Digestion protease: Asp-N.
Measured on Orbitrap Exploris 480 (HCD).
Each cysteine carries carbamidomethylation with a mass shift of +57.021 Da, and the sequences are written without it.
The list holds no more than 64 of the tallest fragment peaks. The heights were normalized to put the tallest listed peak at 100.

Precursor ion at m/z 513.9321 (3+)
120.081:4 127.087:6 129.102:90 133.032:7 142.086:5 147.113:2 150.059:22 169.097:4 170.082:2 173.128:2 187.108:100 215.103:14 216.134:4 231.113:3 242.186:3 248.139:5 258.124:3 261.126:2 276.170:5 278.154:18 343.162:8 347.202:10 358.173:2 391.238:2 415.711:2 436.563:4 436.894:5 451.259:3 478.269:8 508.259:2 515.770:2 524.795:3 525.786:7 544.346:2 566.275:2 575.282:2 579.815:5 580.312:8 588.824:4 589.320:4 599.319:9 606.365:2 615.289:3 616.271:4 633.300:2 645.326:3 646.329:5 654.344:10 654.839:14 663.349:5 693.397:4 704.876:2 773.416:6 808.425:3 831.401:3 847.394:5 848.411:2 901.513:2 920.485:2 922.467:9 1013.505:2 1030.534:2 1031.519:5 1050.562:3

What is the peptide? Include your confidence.
1. DVQFKNDSKSIKM - 0.99

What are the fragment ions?
120.081 immonium F, 150.059 y(1), 187.108 a(2), 215.103 b(2), 216.134 internal SK, 242.186 internal IK, 261.126 y(2)-NH3, 276.170 internal FK, 278.154 y(2), 343.162 b(3), 347.202 y(6)++, 358.173 b(6)-NH3++, 391.238 y(3), 478.269 y(4), 508.259 precursor-NH3+++, 525.786 y(9)++, 566.275 b(10)-H2O++, 575.282 b(10)++, 599.319 y(10)++, 606.365 y(5), 654.344 y(11)-H2O++, 654.839 y(11)-NH3++, 663.349 y(11)++, 693.397 y(6), 808.425 y(7), 847.394 b(7), 922.467 y(8), 1050.562 y(9)